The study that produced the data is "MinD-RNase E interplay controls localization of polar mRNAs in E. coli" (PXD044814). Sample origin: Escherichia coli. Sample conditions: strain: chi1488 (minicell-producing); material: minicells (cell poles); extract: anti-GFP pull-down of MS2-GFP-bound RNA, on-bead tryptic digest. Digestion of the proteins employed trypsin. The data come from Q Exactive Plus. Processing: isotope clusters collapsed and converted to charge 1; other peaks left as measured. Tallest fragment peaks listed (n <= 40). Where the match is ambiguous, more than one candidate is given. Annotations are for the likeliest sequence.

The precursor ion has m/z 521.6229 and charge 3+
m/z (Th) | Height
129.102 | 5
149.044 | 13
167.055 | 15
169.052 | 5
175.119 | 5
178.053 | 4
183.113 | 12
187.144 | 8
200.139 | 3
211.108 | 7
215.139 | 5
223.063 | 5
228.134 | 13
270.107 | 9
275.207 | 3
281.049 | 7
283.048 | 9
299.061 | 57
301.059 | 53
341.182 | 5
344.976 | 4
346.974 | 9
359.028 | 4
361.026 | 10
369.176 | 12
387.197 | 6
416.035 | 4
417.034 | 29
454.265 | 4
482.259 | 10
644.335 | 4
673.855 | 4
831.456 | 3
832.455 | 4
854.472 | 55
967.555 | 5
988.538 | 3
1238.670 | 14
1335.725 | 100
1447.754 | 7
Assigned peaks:
  175.119 y(1)
  387.197 y(3)
  644.335 y(5)
  854.472 y(7)
  967.555 y(8)
  1238.670 y(11)
  1335.725 y(12)
  228.134 b(2)
  211.108 b(2)-NH3
  200.139 a(2)
  270.107 int PGD
  341.182 int KPD
  369.176 int PGDV
  482.259 int PGDVL
Ranking: {"LNPGDVLPIEKPDR": "secure"}
Chemical formula: C69H115N19O22 | Calculated mass: 1561.8464 Da | Mass error: +0.3 ppm | Organism: Escherichia coli | Stretches of unproven order: L1-N2, G4-V6, P8-I9, E10-K11, P12-D13